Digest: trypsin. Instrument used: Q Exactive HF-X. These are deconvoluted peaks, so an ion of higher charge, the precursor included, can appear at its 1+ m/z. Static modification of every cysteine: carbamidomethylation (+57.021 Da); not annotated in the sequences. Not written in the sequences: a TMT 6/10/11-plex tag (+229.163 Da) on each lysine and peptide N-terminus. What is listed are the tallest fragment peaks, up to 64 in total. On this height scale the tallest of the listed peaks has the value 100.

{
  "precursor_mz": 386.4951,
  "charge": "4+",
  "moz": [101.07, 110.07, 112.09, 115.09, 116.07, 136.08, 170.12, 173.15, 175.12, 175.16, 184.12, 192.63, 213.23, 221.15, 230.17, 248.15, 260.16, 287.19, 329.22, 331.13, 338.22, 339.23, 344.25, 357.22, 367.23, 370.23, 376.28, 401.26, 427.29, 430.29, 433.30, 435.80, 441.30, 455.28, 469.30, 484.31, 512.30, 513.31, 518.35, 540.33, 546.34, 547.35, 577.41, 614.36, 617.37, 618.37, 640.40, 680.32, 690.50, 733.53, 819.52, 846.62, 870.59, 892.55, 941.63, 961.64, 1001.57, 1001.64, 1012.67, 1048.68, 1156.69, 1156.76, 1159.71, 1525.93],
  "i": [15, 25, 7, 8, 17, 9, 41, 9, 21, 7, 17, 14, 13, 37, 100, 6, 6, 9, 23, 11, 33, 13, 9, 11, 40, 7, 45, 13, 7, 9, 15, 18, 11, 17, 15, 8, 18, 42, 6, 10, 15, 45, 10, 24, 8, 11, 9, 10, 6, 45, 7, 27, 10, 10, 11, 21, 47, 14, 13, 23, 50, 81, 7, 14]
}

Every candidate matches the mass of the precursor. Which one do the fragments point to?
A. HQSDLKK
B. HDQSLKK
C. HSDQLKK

The answer is A. Matched b and y ions: 8 for A, 5 for B and 5 for C.

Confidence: 98%
Peak labels: y1 +K = 376.28, y2 +K = 733.53, y3 +L = 846.62, y4 +D = 961.64, y5 +S = 1048.68, b1 +H = 367.23, b1(2+) = 184.12, b2(2+) +Q = 248.15, y6-17 = 1159.71, b4-17 = 680.32, a1 = 339.23, imm. Q = 101.07, imm. H = 110.07, whole tag = 230.17